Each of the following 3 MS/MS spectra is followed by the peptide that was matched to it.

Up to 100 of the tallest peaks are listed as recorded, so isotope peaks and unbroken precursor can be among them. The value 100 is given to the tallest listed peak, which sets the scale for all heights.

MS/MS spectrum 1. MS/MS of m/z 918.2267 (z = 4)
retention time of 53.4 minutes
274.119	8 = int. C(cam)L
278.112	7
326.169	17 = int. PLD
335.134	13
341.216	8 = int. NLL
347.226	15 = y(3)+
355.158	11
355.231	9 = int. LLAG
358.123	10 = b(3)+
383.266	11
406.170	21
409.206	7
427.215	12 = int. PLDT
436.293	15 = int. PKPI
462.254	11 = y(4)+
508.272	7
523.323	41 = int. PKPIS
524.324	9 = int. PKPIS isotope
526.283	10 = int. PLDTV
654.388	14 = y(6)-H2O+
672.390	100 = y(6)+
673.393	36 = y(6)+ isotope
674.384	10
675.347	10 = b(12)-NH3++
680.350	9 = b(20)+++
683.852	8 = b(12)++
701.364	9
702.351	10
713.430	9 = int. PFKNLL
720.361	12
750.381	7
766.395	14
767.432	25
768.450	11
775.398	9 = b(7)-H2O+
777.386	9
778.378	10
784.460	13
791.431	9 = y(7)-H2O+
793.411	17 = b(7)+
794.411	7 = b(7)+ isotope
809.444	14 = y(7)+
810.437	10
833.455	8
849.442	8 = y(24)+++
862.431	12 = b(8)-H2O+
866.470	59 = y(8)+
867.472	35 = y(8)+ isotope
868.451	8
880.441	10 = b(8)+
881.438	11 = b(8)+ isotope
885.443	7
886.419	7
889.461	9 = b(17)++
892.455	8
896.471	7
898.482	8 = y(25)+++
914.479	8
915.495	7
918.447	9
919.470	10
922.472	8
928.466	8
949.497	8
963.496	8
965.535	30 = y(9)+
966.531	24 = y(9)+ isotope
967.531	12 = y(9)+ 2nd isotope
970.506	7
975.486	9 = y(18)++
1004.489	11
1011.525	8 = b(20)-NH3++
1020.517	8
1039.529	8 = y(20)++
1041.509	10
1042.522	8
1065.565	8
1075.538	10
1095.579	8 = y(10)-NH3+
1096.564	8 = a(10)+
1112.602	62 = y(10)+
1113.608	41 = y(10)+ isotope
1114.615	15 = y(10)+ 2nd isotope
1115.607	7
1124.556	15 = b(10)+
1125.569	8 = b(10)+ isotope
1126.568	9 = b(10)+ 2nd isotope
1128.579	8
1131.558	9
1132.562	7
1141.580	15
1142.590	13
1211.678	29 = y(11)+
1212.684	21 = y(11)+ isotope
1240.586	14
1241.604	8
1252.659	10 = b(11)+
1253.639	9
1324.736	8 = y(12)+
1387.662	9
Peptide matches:
#1 (ac)-ADEPKPISPFKNLLAGGFGGM(ox)C(cam)LVFVGHPLDTVK | firm
Formula: C168H261N41O47S2
Cleavages seen: 20 of 33
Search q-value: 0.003

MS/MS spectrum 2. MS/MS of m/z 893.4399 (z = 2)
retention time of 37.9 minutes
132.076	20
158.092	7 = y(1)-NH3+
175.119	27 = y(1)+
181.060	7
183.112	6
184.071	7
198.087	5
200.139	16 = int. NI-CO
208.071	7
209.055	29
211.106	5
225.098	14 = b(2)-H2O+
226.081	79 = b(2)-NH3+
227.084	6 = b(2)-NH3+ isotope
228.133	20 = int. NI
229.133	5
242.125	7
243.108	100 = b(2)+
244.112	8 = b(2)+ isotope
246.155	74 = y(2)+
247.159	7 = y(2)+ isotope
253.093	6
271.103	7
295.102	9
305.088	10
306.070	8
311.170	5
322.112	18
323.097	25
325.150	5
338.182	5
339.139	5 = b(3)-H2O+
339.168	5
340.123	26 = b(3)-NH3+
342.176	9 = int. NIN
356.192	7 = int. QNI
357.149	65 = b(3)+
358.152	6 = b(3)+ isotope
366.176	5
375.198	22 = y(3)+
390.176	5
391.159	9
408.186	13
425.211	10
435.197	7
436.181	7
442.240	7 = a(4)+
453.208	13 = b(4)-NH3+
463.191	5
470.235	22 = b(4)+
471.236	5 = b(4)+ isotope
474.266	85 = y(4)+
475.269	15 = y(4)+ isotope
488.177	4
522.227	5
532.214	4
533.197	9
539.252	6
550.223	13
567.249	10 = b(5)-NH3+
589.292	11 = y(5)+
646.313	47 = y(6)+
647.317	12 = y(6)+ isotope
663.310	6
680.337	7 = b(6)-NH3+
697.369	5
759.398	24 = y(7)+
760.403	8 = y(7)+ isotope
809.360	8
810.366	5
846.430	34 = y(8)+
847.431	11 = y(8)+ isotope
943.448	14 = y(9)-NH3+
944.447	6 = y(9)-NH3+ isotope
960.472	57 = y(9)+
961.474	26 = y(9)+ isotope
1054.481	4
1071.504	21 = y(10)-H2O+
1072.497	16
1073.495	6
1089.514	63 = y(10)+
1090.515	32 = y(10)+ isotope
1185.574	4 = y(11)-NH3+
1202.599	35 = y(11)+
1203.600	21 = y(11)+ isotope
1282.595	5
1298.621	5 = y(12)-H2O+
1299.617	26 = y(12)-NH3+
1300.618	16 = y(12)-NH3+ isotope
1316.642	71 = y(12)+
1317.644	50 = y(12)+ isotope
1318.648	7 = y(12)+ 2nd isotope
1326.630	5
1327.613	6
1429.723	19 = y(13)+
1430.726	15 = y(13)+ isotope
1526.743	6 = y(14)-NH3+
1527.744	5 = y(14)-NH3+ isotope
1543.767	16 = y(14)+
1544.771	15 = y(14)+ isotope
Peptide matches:
#1 NQNINLENSLGDVEAR | firm
Formula: C72H120N24O29
Cleavages seen: 14 of 15
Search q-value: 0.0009

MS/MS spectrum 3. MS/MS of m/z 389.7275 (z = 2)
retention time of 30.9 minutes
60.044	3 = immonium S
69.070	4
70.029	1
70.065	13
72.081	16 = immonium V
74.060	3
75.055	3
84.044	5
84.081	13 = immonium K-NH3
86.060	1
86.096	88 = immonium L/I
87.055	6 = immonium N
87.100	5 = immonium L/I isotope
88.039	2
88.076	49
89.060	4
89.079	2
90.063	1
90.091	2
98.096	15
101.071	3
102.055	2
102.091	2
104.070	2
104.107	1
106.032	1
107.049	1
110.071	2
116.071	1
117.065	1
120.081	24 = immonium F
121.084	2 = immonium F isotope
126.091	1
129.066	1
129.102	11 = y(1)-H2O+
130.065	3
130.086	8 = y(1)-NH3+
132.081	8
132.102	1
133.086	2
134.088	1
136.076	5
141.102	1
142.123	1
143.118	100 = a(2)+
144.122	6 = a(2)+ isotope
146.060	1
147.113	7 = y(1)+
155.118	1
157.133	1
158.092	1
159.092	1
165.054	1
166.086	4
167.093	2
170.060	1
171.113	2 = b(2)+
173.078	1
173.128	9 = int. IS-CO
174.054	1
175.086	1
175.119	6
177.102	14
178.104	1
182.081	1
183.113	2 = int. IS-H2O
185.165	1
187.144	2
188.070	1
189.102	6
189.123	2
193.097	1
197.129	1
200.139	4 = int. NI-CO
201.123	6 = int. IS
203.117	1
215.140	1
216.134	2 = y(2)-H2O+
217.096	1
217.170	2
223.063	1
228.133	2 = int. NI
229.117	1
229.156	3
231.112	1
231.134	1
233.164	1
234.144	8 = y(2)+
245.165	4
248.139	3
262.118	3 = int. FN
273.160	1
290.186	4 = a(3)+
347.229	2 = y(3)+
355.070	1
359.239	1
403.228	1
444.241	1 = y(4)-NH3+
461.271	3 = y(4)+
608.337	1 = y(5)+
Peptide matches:
#1 VAFNISK | good
Formula: C36H59N9O10
Cleavages seen: 5 of 6
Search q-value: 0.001

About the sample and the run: Runs compare knockout and wild-type samples across two acquisition batches. The later batch pairs liver and lung samples from individual knockout and wild-type animals; the earlier batch splits samples into H and L groups. Cleavage enzyme: trypsin. Note that fragmentation was by HCD.